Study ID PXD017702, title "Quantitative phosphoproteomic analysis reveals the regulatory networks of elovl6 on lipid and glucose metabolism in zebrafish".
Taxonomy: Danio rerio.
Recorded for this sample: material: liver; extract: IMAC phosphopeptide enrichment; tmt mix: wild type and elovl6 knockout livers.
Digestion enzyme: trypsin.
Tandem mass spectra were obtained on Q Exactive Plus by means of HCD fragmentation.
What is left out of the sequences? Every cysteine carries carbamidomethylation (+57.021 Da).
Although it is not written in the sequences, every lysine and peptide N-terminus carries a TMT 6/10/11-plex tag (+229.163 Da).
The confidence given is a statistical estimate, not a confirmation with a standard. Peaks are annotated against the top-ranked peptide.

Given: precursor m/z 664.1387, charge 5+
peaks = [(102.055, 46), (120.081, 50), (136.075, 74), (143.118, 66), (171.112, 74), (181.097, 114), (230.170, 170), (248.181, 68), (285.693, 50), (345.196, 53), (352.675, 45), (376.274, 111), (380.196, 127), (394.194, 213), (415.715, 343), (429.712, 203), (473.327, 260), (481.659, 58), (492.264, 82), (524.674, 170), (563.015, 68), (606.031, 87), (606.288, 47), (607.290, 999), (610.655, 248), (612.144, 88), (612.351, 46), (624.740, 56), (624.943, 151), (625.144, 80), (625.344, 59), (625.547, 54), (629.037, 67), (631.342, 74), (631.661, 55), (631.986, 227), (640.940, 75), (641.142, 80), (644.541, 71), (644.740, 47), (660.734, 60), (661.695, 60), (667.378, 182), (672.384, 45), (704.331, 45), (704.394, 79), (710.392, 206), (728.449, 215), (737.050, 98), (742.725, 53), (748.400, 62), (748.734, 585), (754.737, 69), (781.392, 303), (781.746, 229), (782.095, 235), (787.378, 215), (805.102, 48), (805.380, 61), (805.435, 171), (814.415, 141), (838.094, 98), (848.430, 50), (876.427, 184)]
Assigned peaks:
- 102.06: Imm-E
- 120.08: Imm-F
- 230.17: intact tag
- 345.20: b1
- 376.27: y1
- 473.33: y2
- 481.66: y7+++
- 492.26: b2
- 524.67: y8+++
- 563.02: y9+++
- 606.03: y10+++
- 607.29: b3
- 644.54: precursor-H3PO4^5
- 644.74: precursor-H3PO4^5 isotope
- 660.73: precursor-NH3^5
- 661.70: y11+++
- 728.45: y5
- 781.39: y14+++
- 787.38: b5-H2O
- 814.42: y15+++
- 838.09: y16+++
- 848.43: a6
- 876.43: b6
Top candidate: DFDPTAVDEDS(ph)EDEKKPSAPK (prob. 0.85) or DFDPT(ph)AVDEDSEDEKKPSAPK (prob. 0.10)
Modified residues: phosphorylation on S11
Formula: C130[13C]16H231N28[15N]4O52P
Share of listed intensity explained: 42%
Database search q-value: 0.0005
Source protein: DnaJ homolog subfamily C member 1 (dnajc1, A0JMB9)
Residues: 439-459
Protein's organism: Danio rerio
Order not shown by the fragments: P4-T5, D8-D10, P17-A19